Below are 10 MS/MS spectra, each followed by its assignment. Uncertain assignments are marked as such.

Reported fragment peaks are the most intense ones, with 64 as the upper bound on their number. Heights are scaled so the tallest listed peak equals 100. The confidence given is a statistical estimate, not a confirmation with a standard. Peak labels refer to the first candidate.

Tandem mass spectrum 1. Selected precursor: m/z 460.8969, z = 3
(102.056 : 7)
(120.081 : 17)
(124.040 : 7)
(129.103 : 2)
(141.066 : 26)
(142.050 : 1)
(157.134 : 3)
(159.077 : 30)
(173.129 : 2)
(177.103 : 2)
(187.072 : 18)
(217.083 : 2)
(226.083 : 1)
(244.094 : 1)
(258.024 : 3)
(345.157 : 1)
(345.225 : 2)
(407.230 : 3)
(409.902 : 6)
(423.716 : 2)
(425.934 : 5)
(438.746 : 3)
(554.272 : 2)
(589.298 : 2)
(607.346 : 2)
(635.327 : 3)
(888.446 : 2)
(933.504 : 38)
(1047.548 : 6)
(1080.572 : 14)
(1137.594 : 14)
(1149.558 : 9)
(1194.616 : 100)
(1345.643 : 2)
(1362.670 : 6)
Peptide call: no reliable match

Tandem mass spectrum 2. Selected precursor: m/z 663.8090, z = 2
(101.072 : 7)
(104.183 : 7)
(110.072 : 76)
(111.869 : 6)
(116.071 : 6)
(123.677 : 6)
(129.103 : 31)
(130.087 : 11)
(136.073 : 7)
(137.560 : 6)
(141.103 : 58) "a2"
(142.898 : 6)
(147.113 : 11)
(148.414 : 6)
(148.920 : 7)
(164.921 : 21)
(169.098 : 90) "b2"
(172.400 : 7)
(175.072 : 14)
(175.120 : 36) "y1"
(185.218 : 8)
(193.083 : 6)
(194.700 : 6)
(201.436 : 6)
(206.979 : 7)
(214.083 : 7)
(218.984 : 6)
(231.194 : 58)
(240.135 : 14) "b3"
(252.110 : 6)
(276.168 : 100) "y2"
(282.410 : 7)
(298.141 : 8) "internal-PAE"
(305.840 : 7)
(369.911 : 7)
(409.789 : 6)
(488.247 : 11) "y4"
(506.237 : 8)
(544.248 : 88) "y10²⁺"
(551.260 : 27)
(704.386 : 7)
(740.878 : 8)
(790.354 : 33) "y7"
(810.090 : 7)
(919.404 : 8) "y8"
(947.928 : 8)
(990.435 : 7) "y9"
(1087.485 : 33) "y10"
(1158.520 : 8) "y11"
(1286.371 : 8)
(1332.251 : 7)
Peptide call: APAPAEGC(pam)APDTR
Confidence in the match: more likely than not, 70%
Also possible: none of these (less likely, 30%)

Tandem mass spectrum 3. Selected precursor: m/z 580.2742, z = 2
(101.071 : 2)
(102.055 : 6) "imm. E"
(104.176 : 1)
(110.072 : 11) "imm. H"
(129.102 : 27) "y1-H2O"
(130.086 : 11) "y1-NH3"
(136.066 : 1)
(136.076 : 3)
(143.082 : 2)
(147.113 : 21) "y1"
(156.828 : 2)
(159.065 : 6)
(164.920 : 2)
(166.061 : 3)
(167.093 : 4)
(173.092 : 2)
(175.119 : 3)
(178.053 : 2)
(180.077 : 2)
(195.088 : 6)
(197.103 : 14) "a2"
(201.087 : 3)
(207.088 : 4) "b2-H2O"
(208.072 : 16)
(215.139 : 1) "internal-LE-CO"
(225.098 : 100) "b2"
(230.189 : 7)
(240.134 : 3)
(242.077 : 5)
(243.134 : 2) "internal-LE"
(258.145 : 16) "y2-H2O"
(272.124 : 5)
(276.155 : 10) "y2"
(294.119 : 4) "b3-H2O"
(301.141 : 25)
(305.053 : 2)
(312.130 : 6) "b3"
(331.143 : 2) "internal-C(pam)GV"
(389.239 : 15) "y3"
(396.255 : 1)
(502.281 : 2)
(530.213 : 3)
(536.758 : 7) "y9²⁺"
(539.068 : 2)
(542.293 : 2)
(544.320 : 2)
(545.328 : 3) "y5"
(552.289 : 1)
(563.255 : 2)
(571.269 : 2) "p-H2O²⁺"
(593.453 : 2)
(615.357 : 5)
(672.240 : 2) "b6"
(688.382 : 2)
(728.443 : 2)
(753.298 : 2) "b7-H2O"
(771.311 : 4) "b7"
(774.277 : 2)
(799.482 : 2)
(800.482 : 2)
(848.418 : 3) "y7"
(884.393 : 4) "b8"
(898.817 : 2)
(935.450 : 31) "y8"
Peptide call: SHSEC(pam)GVLEK
Confidence in the match: more likely than not, 70%
Also possible: none of these (less likely, 30%)

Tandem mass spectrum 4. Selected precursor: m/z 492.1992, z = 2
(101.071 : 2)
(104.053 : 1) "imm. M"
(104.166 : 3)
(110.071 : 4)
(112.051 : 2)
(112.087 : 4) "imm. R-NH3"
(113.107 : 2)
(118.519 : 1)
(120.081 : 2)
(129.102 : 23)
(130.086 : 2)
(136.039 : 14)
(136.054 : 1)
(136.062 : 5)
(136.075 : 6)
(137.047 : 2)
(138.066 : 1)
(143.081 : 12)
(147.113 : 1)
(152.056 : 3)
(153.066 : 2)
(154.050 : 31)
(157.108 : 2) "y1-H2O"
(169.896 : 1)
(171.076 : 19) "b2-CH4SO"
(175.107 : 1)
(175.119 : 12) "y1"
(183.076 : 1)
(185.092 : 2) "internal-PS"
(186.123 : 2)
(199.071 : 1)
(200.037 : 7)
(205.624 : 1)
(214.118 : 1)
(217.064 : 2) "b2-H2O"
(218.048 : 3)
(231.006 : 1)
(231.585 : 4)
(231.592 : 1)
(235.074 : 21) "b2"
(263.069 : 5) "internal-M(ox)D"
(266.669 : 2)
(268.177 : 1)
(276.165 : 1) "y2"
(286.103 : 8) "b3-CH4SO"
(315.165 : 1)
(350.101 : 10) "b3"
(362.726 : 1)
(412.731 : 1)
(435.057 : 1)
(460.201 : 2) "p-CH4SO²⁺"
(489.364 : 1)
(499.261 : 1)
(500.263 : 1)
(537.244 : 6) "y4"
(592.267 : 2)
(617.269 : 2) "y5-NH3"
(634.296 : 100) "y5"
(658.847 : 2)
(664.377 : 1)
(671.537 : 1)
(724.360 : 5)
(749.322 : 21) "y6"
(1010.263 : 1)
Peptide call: SM(ox)DPSC(pam)TR
Confidence in the match: more likely than not, 75%
Also possible: none of these (less likely, 25%)

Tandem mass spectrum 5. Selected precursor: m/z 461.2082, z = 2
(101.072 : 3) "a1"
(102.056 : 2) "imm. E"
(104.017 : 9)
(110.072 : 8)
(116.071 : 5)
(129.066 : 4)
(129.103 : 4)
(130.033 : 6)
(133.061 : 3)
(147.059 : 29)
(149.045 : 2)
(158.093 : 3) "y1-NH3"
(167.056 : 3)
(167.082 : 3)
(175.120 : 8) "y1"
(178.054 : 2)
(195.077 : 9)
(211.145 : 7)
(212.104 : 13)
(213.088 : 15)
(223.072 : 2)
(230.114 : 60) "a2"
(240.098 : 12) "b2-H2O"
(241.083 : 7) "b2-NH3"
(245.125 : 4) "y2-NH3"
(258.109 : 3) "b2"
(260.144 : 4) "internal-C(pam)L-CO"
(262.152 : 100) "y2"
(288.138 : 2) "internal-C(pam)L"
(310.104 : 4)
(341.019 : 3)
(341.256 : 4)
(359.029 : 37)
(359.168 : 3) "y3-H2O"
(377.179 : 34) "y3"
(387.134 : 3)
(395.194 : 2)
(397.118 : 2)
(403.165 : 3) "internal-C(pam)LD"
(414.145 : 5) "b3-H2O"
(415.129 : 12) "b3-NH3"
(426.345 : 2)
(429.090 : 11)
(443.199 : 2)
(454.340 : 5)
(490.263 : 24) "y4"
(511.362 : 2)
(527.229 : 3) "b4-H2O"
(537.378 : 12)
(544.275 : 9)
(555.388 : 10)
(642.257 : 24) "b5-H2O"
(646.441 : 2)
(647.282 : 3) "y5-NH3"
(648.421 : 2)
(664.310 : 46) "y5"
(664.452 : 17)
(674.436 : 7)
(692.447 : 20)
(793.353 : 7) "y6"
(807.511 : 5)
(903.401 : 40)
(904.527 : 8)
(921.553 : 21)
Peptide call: QEC(pam)LDSR
Confidence in the match: highly likely, 90%
Mods: propionamide on C3
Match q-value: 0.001
Taxon: Mus musculus

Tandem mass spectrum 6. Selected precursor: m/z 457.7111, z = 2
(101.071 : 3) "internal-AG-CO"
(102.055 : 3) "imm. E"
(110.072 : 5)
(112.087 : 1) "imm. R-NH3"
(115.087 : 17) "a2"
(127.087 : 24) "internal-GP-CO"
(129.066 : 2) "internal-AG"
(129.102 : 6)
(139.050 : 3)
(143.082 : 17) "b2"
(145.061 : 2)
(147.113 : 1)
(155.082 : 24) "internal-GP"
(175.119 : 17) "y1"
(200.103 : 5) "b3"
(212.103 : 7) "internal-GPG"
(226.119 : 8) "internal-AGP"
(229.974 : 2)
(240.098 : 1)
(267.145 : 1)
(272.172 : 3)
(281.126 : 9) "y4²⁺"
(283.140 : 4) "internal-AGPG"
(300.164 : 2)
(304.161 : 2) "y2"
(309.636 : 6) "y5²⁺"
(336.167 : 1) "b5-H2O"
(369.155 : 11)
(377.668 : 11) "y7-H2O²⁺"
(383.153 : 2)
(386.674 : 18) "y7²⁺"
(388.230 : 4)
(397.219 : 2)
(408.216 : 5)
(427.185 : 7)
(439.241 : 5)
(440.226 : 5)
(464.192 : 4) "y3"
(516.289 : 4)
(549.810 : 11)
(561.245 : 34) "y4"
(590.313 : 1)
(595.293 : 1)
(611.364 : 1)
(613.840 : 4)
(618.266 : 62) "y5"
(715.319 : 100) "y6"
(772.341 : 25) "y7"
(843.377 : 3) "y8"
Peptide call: AAGPGPC(cam)ER
Confidence in the match: almost certain, 99%
Mods: carbamidomethylation on C7
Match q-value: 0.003
Taxon: Mus musculus

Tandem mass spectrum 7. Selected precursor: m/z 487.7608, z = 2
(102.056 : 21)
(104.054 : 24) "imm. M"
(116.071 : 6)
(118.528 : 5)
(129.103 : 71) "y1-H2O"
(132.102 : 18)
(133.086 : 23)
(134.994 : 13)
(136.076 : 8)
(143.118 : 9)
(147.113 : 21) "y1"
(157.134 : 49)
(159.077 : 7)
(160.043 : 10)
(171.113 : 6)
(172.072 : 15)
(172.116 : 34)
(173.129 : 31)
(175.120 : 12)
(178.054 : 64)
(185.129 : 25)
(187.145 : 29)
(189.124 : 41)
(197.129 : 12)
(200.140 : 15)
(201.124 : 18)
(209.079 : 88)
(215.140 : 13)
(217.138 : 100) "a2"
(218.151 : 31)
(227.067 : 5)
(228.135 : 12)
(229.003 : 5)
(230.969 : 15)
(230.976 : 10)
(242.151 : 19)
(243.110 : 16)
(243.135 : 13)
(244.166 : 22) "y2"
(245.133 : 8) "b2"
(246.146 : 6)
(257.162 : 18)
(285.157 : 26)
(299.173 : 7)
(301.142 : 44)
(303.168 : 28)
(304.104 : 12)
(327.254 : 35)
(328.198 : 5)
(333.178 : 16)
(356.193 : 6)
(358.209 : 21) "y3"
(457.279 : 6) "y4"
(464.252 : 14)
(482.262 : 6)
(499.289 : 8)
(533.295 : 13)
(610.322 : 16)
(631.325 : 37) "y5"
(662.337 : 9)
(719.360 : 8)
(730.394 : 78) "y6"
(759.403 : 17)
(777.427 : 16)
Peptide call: MIVC(pam)VNPK
Confidence in the match: highly likely, 90%
Mods: propionamide on C4
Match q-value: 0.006
Taxon: Mus musculus

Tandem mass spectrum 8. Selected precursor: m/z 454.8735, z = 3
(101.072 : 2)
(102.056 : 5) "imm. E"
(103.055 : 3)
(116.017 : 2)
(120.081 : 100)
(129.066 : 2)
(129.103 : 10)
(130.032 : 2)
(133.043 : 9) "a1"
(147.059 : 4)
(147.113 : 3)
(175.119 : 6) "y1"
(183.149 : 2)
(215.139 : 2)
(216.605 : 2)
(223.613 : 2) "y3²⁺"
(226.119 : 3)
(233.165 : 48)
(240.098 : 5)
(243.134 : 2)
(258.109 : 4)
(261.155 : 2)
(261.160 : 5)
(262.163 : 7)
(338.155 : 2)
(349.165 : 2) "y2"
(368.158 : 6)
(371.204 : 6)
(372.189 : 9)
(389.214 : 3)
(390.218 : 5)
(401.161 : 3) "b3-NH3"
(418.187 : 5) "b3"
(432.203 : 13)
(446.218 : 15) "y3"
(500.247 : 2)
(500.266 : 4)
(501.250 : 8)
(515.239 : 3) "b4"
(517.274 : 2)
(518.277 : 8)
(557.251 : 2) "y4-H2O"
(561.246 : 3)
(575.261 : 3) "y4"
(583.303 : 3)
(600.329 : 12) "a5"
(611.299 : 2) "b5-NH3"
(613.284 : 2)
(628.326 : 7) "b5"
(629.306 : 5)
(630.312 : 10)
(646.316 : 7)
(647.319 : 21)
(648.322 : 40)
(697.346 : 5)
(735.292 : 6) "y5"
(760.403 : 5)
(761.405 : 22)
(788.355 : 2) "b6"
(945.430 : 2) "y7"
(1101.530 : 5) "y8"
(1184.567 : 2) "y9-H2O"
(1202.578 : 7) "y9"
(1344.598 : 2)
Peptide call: C(cam)TRPIC(cam)EPC(pam)R
Confidence in the match: highly likely, 90%
Mods: carbamidomethylation on C1, carbamidomethylation on C6 and propionamide on C9
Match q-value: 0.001

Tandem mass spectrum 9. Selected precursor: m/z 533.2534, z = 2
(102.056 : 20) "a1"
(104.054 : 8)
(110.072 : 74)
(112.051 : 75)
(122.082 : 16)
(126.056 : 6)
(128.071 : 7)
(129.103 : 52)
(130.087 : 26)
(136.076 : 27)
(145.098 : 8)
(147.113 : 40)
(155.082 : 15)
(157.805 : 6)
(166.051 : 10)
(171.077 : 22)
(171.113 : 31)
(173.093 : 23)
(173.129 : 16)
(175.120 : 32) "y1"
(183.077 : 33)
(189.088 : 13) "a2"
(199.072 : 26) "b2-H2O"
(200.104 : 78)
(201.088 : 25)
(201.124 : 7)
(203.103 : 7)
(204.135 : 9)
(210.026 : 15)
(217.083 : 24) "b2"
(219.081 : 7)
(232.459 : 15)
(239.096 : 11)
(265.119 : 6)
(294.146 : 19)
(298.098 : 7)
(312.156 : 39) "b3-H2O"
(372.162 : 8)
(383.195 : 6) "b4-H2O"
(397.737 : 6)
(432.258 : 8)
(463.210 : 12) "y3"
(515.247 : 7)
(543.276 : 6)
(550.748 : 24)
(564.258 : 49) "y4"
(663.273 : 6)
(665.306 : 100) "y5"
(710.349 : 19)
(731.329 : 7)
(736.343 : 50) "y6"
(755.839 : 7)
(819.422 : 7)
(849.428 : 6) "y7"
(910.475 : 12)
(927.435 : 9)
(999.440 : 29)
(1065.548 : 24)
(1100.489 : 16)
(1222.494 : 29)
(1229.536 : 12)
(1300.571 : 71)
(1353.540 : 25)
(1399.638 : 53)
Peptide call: ESLATTNC(pam)R
Confidence in the match: more likely than not, 75%
Also possible: none of these (less likely, 25%)

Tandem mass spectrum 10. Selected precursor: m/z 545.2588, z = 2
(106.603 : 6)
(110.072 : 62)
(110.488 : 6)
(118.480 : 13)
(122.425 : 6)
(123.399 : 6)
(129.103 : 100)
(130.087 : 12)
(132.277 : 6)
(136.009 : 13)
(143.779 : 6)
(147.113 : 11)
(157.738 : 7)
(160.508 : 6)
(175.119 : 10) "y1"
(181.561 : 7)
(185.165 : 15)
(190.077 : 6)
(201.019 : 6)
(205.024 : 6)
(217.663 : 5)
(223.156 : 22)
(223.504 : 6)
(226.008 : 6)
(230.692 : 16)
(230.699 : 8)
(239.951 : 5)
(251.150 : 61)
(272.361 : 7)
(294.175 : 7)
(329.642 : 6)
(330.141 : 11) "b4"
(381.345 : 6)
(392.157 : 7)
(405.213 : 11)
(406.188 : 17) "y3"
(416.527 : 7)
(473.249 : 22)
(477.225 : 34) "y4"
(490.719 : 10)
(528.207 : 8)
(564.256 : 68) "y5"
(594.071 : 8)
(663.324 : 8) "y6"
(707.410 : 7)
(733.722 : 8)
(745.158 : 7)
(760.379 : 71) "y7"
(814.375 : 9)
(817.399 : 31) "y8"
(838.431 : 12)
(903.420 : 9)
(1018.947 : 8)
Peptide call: TGNGPVSAC(pam)GR
Confidence in the match: more likely than not, 75%
Also possible: none of these (less likely, 25%)

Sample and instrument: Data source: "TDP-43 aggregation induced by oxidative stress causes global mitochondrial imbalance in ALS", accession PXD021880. Taxon: Mus musculus. Peptides were generated by digestion with trypsin. Spectra were acquired on Q Exactive HF. Where isotope peaks gave a fragment's charge, it was converted to its singly charged m/z.